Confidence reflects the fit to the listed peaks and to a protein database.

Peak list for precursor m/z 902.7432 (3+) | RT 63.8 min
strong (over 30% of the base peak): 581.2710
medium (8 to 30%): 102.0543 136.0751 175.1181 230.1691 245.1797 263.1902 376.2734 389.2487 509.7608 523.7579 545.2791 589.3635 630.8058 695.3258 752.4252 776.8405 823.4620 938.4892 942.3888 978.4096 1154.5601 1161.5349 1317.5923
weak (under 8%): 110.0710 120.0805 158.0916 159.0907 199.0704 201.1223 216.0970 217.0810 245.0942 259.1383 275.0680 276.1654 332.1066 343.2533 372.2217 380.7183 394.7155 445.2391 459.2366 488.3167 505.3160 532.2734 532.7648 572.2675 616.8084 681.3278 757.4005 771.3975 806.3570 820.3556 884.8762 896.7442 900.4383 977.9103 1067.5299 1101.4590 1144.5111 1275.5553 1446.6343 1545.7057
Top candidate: (+229.16)-IRC(+57.02)EEEDVEM(+31.99)SEDAYTVLTR
Est. probability: 90%
Modifications: a TMT 6/10/11-plex tag on the N-terminus, carbamidomethylation on C3 and dioxidation on M10
Chemical formula: C108[13C]4H181N28[15N]O44S2
Error: -10.5 ppm
Share of listed intensity explained: 80%
Protein match: RuvB-like 2 (Ruvbl2, Q9WTM5)
Position in protein: 373-392
Stretches of unproven order: R2-E4
Marked peaks: 102.0543 imm(E), 136.0751 imm(Y), 158.0916 y1-NH3, 175.1181 y1, 199.0704 internal SE-H2O, 201.1223 internal TV, 217.0810 internal SE, 230.1691 tag ion, 259.1383 y2-NH3, 276.1654 y2, 332.1066 internal SED, 343.2533 b1, 372.2217 y3-NH3, 389.2487 y3, 394.7155 b4++, 459.2366 b5++, 488.3167 y4, 523.7579 b6++, 572.2675 b7-H2O++, 581.2710 b7++, 589.3635 y5, 630.8058 b8++, 695.3258 b9++, 752.4252 y6, 771.3975 b4-NH3, 776.8405 b10++, 820.3556 b11++, 823.4620 y7, 884.8762 b12++, 896.7442 precursor-H2O+++, 900.4383 b5-NH3, 938.4892 y8, 942.3888 b13++, 977.9103 b14++, 978.4096 b14++ isotope, 1067.5299 y9, 1101.4590 b16-NH3++, 1144.5111 b7-NH3, 1154.5601 y10, 1161.5349 b7, 1317.5923 y11, 1446.6343 y12, 1545.7057 y13

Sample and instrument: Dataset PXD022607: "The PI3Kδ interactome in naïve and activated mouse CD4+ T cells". Sampled organism(s): Mus musculus. Sample conditions: material: CD4+ T cell blasts; extract: streptavidin affinity purification; mixed: p110δ-AviTag vs control pull-down, unstimulated vs TCR-stimulated. Digested with trypsin. The mass spectrometer used was Q Exactive Plus, with HCD as the fragmentation method.